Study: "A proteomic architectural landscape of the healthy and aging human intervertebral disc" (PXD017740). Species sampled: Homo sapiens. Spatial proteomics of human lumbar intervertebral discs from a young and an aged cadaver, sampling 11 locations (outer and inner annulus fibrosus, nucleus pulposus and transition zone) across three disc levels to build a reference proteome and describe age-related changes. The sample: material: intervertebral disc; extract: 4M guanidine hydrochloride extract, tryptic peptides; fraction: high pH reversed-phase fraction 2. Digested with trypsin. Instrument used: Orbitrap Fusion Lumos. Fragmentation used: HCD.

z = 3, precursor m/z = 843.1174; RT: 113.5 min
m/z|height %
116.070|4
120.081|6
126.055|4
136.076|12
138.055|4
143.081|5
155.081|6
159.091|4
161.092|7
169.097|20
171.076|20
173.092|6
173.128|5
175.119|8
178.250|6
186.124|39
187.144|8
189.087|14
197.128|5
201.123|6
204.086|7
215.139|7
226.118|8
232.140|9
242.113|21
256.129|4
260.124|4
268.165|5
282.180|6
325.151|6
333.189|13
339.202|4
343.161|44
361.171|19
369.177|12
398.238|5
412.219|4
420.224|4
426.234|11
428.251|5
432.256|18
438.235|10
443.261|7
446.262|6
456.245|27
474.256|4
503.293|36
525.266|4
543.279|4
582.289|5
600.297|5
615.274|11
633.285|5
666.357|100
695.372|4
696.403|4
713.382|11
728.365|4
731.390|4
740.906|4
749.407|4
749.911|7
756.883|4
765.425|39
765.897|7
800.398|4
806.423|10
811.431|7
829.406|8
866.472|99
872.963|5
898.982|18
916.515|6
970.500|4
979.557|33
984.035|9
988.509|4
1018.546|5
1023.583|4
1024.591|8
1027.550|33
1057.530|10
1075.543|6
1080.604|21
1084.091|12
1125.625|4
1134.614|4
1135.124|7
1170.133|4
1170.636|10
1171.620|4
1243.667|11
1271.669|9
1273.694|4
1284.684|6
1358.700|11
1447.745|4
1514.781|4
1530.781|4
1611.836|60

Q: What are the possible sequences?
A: STATISGLK(cam)PGVDYTITVYAVTGR
Certainty: high, 90%

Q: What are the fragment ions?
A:
175.12	y1
232.14	y2
333.19	y3
432.26	y4
503.29	y5
666.36	y6
765.43	y7
866.47	y8
979.56	y9
1080.60	y10
1243.67	y11
1358.70	y12
1514.78	y14
1611.84	y15
806.42	y15^2
898.98	y16^2
984.04	y18^2
1027.55	y19^2
1084.09	y20^2
1134.61	y21^2
1170.13	y22^2
189.09	b2
260.12	b3
361.17	b4
474.26	b5
731.39	b8
916.52	b9
1284.68	b13
1447.75	b14
1018.55	y19-H2O^2
171.08	b2-H2O
242.11	b3-H2O
343.16	b4-H2O
456.25	b5-H2O
543.28	b6-H2O
600.30	b7-H2O
713.38	b8-H2O
1530.78	b15-H2O
765.90	b15-H2O^2
872.96	b17-H2O^2
161.09	a2
446.26	a5
155.08	PG internal
173.09	TA internal
173.13	IS-CO internal
187.14	TI-CO internal
197.13	TI-H2O internal
201.12	IS internal
215.14	TI internal
369.18	PGVD internal
443.26	SGLK(cam) internal
633.29	PGVDYT internal
136.08	imm Y
1135.12	y21^2 13C
1170.64	y22^2 13C

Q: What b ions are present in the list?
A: b2, b3, b4, b5, b8, b9, b13 and b14.

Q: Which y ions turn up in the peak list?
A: y1, y2, y3, y4, y5, y6, y7, y8, y9, y10, y11, y12, y14, y15, y16, y18, y19, y20, y21 and y22.

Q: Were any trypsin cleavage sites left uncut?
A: No site was missed.

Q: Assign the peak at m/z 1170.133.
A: The peak at m/z 1170.133 is y22^2: the last 22 residues (ATISGLKPGVDYTITVYAVTGR), charge 2+.